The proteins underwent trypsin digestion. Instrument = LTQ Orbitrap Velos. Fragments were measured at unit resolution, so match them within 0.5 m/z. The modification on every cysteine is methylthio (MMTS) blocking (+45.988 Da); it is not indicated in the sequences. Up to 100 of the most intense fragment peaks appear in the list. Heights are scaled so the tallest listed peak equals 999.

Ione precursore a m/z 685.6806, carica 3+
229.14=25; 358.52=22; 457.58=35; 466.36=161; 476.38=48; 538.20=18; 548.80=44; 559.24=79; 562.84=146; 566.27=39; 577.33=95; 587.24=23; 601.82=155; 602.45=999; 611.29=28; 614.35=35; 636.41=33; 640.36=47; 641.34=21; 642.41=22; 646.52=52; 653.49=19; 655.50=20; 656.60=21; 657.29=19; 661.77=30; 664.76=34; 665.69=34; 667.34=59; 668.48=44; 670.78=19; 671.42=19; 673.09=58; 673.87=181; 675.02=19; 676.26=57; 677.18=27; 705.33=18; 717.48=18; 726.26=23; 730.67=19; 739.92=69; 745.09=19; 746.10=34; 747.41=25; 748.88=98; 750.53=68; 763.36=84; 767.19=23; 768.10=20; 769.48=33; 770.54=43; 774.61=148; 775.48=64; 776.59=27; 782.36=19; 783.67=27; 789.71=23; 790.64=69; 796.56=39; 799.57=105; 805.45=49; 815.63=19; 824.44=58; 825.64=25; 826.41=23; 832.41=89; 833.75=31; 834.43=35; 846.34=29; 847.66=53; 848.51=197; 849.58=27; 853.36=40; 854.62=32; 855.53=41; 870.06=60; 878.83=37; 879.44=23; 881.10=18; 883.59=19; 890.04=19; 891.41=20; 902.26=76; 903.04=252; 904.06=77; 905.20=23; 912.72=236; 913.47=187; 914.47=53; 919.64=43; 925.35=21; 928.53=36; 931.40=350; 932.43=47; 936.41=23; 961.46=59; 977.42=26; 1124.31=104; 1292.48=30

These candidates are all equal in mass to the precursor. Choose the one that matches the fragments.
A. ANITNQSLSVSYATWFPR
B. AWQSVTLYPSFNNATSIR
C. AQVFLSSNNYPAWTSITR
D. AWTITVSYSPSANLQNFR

It's C: AQVFLSSNNYPAWTSITR.

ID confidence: 99%
Fragment annotation: 466.36 -> y8²⁺ | 562.84 -> b10²⁺ | 577.33 -> y5 | 602.45 -> b11-H2O²⁺ | 661.77 -> y11²⁺ | 748.88 -> y13²⁺ | 763.36 -> y6 | 805.45 -> y14²⁺ | 834.43 -> y7 | 878.83 -> y15²⁺ | 928.53 -> y16²⁺ | 931.40 -> y8 | 932.43 -> y8 M+1 | 961.46 -> b9 | 1292.48 -> b12